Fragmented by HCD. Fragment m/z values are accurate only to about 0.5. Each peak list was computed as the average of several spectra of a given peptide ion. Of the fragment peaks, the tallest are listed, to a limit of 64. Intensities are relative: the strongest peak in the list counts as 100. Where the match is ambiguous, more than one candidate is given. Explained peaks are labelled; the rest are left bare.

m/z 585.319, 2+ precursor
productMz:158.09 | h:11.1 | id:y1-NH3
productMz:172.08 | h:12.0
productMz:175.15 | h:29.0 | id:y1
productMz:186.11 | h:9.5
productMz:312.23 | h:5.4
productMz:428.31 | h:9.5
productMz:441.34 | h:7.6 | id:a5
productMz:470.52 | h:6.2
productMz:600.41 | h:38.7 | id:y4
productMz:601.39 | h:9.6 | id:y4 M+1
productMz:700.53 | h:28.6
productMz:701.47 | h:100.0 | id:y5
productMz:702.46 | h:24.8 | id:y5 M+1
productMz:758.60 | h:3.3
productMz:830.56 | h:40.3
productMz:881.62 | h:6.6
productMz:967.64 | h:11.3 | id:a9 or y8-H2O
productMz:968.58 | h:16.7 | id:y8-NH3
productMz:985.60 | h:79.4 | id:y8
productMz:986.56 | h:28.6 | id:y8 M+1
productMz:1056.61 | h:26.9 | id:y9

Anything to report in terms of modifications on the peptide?
No.

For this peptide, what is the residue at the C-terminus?
R, arginine.

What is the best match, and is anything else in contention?
LANGLTYYVR - confident, 99%